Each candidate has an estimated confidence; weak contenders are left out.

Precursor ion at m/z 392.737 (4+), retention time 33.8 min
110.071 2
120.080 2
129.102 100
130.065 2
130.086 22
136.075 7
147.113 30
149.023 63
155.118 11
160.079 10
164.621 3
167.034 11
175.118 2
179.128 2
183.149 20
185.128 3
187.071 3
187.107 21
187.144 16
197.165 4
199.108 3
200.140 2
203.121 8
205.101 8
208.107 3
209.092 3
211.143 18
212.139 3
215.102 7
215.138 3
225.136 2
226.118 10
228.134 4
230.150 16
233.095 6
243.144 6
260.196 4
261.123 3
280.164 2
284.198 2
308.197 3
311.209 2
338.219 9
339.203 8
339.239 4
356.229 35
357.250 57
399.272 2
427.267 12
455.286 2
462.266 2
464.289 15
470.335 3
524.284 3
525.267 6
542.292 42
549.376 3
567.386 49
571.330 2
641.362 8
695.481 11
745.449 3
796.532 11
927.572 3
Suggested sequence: KNIADVMTKPLPIK (99%)
Modifications: none
Formula: C71H126N18O19S
Calculated monoisotopic mass: 1566.9167 Da
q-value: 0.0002
Measured neutral mass: 1566.919 Da
Residues the ladder does not order: K1-N2
Peaks accounted for: {"147.113": "y1 +K", "260.196": "y2 +I", "357.250": "y3 +P", "179.128": "y3^2", "470.335": "y4 +L", "567.386": "y5 +P", "284.198": "y5^2", "695.481": "y6 +K", "796.532": "y7 +T", "927.572": "y8 +M", "464.289": "y8^2", "243.144": "b2 +KN", "356.229": "b3 +I", "427.267": "b4 +A", "542.292": "b5 +D", "641.362": "b6 +V", "129.102": "y1-H2O", "130.086": "y1-NH3", "339.239": "y3-H2O", "455.286": "y8-H2O^2", "225.136": "b2-H2O", "226.118": "b2-NH3", "338.219": "b3-H2O", "339.203": "b3-NH3", "524.284": "b5-H2O", "525.267": "b5-NH3", "399.272": "a4", "183.149": "int. PL-CO", "185.128": "int. IA", "187.071": "int. AD", "187.107": "int. DV-CO", "200.140": "int. NI-CO", "205.101": "int. MT-CO", "211.143": "int. PL", "212.139": "int. TK-H2O", "215.102": "int. DV", "228.134": "int. NI", "230.150": "int. TK", "233.095": "int. MT", "308.197": "int. PLP"}

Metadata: Origin (species): Saccharomyces cerevisiae. Experimental condition: strain: BY4741; material: cells; genotype: ARD1-protein A tagged; treatment: bait Ard1p (NatA); extract: IgG affinity purification of translating ribosomes (sel-TRAP). The sample was digested using trypsin. Instrument used: Q Exactive. Fragmentation used: HCD.